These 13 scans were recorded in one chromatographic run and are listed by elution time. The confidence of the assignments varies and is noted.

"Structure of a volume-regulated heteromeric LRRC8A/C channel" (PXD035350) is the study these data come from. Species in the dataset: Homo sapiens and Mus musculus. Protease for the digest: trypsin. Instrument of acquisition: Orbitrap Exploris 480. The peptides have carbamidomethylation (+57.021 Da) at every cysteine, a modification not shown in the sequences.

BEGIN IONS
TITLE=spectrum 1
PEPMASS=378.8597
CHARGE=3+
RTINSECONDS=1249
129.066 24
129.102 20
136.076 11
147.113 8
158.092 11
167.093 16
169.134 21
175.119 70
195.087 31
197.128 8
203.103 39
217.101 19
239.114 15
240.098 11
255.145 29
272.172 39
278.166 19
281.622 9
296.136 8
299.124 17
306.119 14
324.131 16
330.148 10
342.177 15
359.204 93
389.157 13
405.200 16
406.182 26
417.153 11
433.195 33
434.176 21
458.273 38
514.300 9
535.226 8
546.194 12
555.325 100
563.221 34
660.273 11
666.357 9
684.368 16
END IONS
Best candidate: QQGHEPVSPR 99%
Formula: C47H75N17O16; Bond coverage: 6 of 9; Protein: WW domain-containing adapter protein with coiled-coil (WAC, Q9BTA9); Protein's organism: Homo sapiens; Stretches of unproven order: Q1-H4
Interpreted peaks: y1-NH3 158.092 | int(GH-CO) 167.093 | int(PV-CO) 169.134 | y1 175.119 | int(GH) 195.087 | int(PV) 197.128 | b4-H2O 2+ 217.101 | b2-H2O 239.114 | b2-NH3 240.098 | y2-NH3 255.145 | y2 272.172 | y5 2+ 278.166 | b5-H2O 2+ 281.622 | b3-H2O 296.136 | int(GHE-H2O) 306.119 | int(GHE) 324.131 | b6-H2O 2+ 330.148 | y3-NH3 342.177 | y3 359.204 | b4-H2O 433.195 | b4-NH3 434.176 | y4 458.273 | y5 555.325 | b5-NH3 563.221 | b6-NH3 660.273 | y6-H2O 666.357 | y6 684.368

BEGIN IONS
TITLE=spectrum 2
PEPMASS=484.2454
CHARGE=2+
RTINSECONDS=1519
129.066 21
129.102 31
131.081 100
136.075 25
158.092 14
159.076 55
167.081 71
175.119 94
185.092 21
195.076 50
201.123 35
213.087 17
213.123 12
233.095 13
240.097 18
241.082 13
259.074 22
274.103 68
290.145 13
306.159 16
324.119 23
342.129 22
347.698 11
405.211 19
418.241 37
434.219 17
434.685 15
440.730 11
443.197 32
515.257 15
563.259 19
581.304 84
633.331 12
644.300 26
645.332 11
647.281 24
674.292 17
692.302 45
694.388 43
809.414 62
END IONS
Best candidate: SADLYKDR 99%
Formula: C41H66N12O15; Bond coverage: 7 of 7; Protein: Kinetochore protein Spc25 (SPC25, Q9HBM1); Protein's organism: Homo sapiens; Stretches of unproven order: none
Interpreted peaks: a2 131.081 | Y immonium 136.075 | y1-NH3 158.092 | b2 159.076 | y1 175.119 | b3 274.103 | y2 290.145 | y5 2+ 347.698 | y6 2+ 405.211 | y3 418.241 | y7 2+ 440.730 | y4 581.304 | y5 694.388 | y6 809.414

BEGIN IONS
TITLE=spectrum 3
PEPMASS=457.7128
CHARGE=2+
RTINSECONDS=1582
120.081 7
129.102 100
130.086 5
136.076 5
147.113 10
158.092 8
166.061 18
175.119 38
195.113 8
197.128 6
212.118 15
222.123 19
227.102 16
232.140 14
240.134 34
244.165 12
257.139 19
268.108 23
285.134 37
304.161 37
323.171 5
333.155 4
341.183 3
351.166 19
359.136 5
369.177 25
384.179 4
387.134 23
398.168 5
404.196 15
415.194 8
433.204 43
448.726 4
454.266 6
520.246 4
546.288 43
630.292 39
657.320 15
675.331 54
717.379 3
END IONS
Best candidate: FHPECPK 99%
Formula: C41H59N11O11S; Bond coverage: 5 of 6; Stretches of unproven order: P3-E4
Interpreted peaks: F immonium 120.081 | y1-H2O 129.102 | y1-NH3 130.086 | y1 147.113 | y2 244.165 | a2 257.139 | b2 285.134 | y6 2+ 384.179 | y3 404.196 | y5 630.292

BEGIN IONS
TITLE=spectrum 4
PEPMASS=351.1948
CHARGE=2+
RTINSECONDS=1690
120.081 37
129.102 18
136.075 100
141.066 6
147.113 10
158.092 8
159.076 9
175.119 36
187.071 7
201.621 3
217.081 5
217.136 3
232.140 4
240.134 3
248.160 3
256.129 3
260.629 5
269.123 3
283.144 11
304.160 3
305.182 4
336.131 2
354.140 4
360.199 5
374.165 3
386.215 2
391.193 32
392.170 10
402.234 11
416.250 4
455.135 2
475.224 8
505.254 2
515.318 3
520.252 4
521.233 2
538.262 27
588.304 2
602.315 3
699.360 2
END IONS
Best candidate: GELPGTK 90%
Formula: C30H52N8O11; Bond coverage: 5 of 6; Stretches of unproven order: G1-E2
Interpreted peaks: y1-H2O 129.102 | y1 147.113 | a2 159.076 | b2 187.071 | y4 2+ 201.621 | y2 248.160 | y3 305.182 | y4 402.234 | y5 515.318
Another precursor seems to contribute: SEHPPLCGR (3+, m/z 351.50): y1 175.119 | b2 217.081 | y2 232.140 | b3 354.140 | y3 392.170 | y4 505.254 | y6 699.360

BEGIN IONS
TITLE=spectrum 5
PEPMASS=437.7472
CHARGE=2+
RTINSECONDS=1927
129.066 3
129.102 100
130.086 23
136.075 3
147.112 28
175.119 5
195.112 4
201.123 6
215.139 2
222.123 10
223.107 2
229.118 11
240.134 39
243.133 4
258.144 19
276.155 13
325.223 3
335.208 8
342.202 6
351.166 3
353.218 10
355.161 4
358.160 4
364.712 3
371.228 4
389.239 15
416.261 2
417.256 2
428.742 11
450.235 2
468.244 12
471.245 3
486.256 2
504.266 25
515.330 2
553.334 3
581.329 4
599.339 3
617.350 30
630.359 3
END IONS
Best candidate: EKIDLEK 99%
Formula: C38H67N9O14; Bond coverage: 5 of 6; Protein: Centrosomal protein of 85 kDa (CEP85, Q6P2H3); Protein's organism: Homo sapiens; Stretches of unproven order: E1-K2
Interpreted peaks: y1-H2O 129.102 | y1-NH3 130.086 | y1 147.112 | int(ID-CO) 201.123 | int(LE-CO) 215.139 | int(ID) 229.118 | b2-H2O 240.134 | int(LE) 243.133 | b2 258.144 | y2 276.155 | int(IDL) 342.202 | b3-H2O 353.218 | int(DLE) 358.160 | y6-NH3 2+ 364.712 | b3 371.228 | y3 389.239 | prec-H2O 2+ 428.742 | b4-H2O 468.244 | int(IDLE) 471.245 | b4 486.256 | y4 504.266 | b5-H2O 581.329 | b5 599.339 | y5 617.350

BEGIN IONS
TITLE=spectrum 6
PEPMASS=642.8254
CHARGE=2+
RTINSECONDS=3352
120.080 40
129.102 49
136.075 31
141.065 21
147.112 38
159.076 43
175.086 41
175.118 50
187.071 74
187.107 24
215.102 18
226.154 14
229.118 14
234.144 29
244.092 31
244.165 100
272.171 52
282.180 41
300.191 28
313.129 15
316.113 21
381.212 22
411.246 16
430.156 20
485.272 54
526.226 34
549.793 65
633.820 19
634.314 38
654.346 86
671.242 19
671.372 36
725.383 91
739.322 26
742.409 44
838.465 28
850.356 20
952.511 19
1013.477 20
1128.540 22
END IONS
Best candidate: GEENLAGWRPR 99%
Formula: C55H85N19O17; Bond coverage: 7 of 10; Stretches of unproven order: G1-E2, G7-R9
Interpreted peaks: a2 159.076 | y1 175.118 | b2 187.071 | int(EN) 244.092 | y2 272.171 | b3 316.113 | y3-NH3 411.246 | b4 430.156 | y8 2+ 485.272 | y9 2+ 549.793 | prec-H2O 2+ 633.820 | prec-NH3 2+ 634.314 | y5-NH3 654.346 | y5 671.372 | y6-NH3 725.383 | y6 742.409 | y7-NH3 838.465 | y8-NH3 952.511 | b9 1013.477

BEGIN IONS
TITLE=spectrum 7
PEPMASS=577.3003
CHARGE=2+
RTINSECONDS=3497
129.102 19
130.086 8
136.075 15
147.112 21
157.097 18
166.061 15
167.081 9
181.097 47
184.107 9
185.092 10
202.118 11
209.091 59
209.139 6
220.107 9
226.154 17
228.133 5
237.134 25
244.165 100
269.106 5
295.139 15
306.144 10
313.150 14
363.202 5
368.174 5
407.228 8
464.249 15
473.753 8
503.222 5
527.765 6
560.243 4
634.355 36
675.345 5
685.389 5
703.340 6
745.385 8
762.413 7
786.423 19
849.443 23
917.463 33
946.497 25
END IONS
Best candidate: VHMTWVQPR 90%
Formula: C52H80N16O12S; Bond coverage: 3 of 8; Stretches of unproven order: T4-R9
Interpreted peaks: a2 209.139 | b2 237.134 | b3 368.174 | y8 2+ 527.765 | y6 786.423 | y7 917.463

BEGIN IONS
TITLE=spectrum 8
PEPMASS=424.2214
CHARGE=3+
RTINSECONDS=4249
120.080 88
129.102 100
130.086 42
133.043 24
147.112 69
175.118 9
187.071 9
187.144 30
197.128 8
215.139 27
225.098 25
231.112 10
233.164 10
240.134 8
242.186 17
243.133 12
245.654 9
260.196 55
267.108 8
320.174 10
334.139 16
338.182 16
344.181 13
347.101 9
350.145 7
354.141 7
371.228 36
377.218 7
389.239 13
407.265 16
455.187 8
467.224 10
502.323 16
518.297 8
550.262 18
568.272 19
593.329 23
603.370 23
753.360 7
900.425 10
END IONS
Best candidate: LKEFCGEFLK 99%
Formula: C59H91N13O16S; Bond coverage: 7 of 9; Stretches of unproven order: L1-K2, G6-E7
Interpreted peaks: F immonium 120.080 | y1-H2O 129.102 | y1-NH3 130.086 | C(cam) immonium 133.043 | y1 147.112 | int(GE) 187.071 | b2 242.186 | y2 260.196 | int(GEF) 334.139 | int(CGE) 347.101 | b3 371.228 | y3 407.265 | b4 518.297 | y5 593.329 | y6 753.360 | y7 900.425
Another precursor seems to contribute: LSHETVTIELK (3+, m/z 423.91): b3 338.182 | y3 389.239 | b4 467.224 | y4 502.323 | b5 568.272 | y5 603.370

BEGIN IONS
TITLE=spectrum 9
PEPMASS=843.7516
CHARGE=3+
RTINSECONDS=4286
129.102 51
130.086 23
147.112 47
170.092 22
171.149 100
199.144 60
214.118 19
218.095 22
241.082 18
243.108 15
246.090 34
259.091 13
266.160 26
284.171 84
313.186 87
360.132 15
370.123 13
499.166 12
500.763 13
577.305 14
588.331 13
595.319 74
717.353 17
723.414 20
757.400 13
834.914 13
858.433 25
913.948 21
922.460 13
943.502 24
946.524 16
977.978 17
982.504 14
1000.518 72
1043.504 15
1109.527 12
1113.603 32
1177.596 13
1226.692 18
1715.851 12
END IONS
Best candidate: VVNMNQQSDTADLLGGYKPVDHK 99%
Formula: C108H173N31O37S; Bond coverage: 14 of 22; Protein: Midasin (MDN1, Q9NU22); Protein's organism: Homo sapiens; Stretches of unproven order: N5-Q6, S8-D9, T10-D12, G16-Y17, P19-D21
Interpreted peaks: y1-H2O 129.102 | y1-NH3 130.086 | y1 147.112 | a2 171.149 | b2 199.144 | int(VN) 214.118 | int(NM-CO) 218.095 | int(NQ) 243.108 | int(NM) 246.090 | y2-H2O 266.160 | y2 284.171 | b3 313.186 | int(NMN) 360.132 | y9 2+ 500.763 | y5-H2O 577.305 | y5 595.319 | y6 723.414 | y14 2+ 757.400 | y16 2+ 858.433 | y17-NH3 2+ 913.948 | y17 2+ 922.460 | y8 943.502 | y18-NH3 2+ 977.978 | y9-H2O 982.504 | y9 1000.518 | y19 2+ 1043.504 | y10 1113.603 | y11 1226.692 | y16 1715.851

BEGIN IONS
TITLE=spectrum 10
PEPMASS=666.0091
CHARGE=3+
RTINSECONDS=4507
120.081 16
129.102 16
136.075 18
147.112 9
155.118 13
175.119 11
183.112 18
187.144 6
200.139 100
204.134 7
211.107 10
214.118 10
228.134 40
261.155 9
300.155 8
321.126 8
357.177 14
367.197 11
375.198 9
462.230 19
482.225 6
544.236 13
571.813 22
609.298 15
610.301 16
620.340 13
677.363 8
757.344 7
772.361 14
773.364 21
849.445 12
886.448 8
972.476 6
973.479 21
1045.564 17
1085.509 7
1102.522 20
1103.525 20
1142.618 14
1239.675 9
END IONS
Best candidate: VNPGSSSQPPPVTAGSLSWK 90%
Formula: C88H138N24O29; Bond coverage: 8 of 19; Protein: LIM domain transcription factor LMO4 (LMO4, P61968); Protein's organism: Homo sapiens; Stretches of unproven order: V1-N2, P3-Q8, P11-V12, T13-A14, S16-W19
Interpreted peaks: y1-H2O 129.102 | y1 147.112 | b2 214.118 | y11 2+ 571.813 | y5 620.340 | y6 677.363 | b8 757.344 | y8 849.445 | y10 1045.564 | y11 1142.618 | y12 1239.675
Another precursor seems to contribute: NLESLYFSNNK (2+, m/z 664.83): b2 228.134 | y2 261.155 | b3 357.177 | y3 375.198 | y4 462.230 | y5 609.298 | y6 772.361 | y8 972.476

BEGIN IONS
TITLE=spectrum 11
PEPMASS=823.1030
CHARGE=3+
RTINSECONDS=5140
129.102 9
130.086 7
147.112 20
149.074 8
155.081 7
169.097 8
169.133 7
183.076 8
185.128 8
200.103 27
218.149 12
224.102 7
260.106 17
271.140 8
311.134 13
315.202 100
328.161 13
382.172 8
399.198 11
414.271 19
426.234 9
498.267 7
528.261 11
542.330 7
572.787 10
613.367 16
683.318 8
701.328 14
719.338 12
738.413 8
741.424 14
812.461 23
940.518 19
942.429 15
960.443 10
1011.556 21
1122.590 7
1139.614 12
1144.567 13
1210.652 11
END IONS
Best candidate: MQGSITTPGSIALAQAQAQAQVPAK 99%
Formula: C105H179N31O35S; Bond coverage: 16 of 24; Stretches of unproven order: M1-Q2, G3-T7, P8-S10, I11-A12
Interpreted peaks: y1-H2O 129.102 | y1-NH3 130.086 | y1 147.112 | int(PG) 155.081 | int(PA) 169.097 | int(IA) 185.128 | int(AQ) 200.103 | y2 218.149 | b2 260.106 | int(AQA) 271.140 | y3 315.202 | int(QAQ) 328.161 | int(AQAQ) 399.198 | y4 414.271 | int(PGSIA) 426.234 | y5 542.330 | y6 613.367 | b7-H2O 701.328 | b7 719.338 | y7 741.424 | y8 812.461 | y9 940.518 | b10-H2O 942.429 | b10 960.443 | y10 1011.556 | y11-NH3 1122.590 | y11 1139.614 | b12 1144.567 | y12 1210.652

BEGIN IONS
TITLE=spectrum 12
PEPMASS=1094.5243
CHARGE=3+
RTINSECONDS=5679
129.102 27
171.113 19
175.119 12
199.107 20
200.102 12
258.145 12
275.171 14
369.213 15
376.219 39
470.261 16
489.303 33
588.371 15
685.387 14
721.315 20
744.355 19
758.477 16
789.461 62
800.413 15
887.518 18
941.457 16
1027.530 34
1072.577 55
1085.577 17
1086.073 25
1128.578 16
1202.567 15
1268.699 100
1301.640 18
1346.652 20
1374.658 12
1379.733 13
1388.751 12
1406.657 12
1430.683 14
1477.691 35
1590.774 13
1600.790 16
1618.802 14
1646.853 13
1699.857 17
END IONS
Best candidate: TPIGTPAM(ox)NMATPTPGHIMSMTPEQLQAWR 45%; alternatively TPIGTPAMNM(ox)ATPTPGHIMSMTPEQLQAWR 45%
The doubt is over which residue is modified.
Interpreted peaks for the first candidate: a2 171.113 | y1 175.119 | b2 199.107 | b4 369.213 | b5 470.261 | y16 2+ 941.457 | y8 1027.530 | y9 1128.578 | y11 1346.652 | y25-CH4SO 2+ 1374.658 | y25 2+ 1406.657 | y12 1477.691 | y13 1590.774

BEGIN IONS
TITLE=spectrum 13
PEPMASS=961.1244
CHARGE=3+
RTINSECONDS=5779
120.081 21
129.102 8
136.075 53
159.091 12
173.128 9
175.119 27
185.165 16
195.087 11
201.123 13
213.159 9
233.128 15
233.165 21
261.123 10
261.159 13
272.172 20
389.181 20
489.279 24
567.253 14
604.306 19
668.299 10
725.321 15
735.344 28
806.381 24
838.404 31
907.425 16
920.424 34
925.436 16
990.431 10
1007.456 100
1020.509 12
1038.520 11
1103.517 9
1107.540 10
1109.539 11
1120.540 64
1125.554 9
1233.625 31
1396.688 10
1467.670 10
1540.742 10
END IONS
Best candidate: GHADSVTGLSLSSEGSYLLSNAMDNTVR 99%
Formula: C119H193N35O46S; Bond coverage: 19 of 27; Stretches of unproven order: G1-H2, A3-V6, S13-E14, G15-S16, N25-V27
Interpreted peaks: Y immonium 136.075 | int(VT-CO) 173.128 | y1 175.119 | b2 195.087 | int(VT) 201.123 | y4 489.279 | b6 567.253 | y5 604.306 | b7 668.299 | b8 725.321 | y6 735.344 | y7 806.381 | b9 838.404 | b10-H2O 907.425 | y8 920.424 | b10 925.436 | y9-NH3 990.431 | y9 1007.456 | b11-H2O 1020.509 | b11 1038.520 | y10-NH3 1103.517 | y21 2+ 1107.540 | y10 1120.540 | b12 1125.554 | y11 1233.625 | y12 1396.688 | b16-H2O 1467.670 | y14 1540.742